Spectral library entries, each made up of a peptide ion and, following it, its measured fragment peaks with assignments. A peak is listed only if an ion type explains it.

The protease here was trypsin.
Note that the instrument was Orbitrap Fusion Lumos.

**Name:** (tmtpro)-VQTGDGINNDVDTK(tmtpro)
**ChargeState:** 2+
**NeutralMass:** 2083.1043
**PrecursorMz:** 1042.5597
# Ion m/z	abundance %	ion
305.2160	26	cleaved tag
376.2905	21	a1
404.2838	78	b1
451.3214	39	y1
532.3414	58	b2
552.3699	100	y2
605.3942	12	a3
633.3918	31	b3
667.3936	54	y3
690.4111	18	b4
766.4668	71	y4
805.4354	68	b5
862.4655	23	b6
881.4898	15	y5
975.5459	19	b7
1033.5619	20	precursor-H2O 2+
1034.0493	49	precursor-NH3 2+
1109.5769	30	y7
1279.6862	64	y9
1318.6610	30	b10
1532.7618	44	b12
1552.7800	21	y12
1680.8314	24	y13
Chance of being right: 0.99

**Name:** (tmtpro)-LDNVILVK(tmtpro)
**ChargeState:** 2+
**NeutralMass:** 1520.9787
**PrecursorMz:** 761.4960
# Ion m/z	abundance %	ion
305.2161	33	cleaved tag
418.2989	29	b1
451.3203	100	y1
533.3264	44	b2
550.3896	48	y2
647.3668	29	b3
663.4726	49	y3
718.4440	40	a4
746.4365	88	b4
752.9843	18	precursor-NH3 2+
776.5567	56	y4
859.5233	70	b5
972.6074	50	b6
1071.6758	33	b7
1104.6976	24	y7
Chance of being right: 0.99

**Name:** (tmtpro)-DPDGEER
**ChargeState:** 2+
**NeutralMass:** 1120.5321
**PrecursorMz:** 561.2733
# Ion m/z	abundance %	ion
175.1190	13	y1
287.1341	4	y2-NH3
304.1613	21	y2
420.2413	43	b1
490.2260	52	y4
528.1956	2	internal PDGEE
632.3228	12	b3
685.2776	5	y6-NH3
689.3450	5	b4
702.3050	100	y6
818.3864	11	b5
Chance of being right: 0.95

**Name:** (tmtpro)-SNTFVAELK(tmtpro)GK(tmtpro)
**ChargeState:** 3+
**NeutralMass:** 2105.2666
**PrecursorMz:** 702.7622
# Ion m/z	abundance %	ion
305.2141	78	cleaved tag
392.2464	26	b1
451.3196	71	y1
506.2904	26	b2
508.3424	100	y2
527.3695	29	y4 2+
607.3365	43	b3
754.4058	60	b4
799.9739	45	b9 2+
853.4769	64	b5
1053.5503	45	b7
1253.8064	26	y6
Chance of being right: 0.99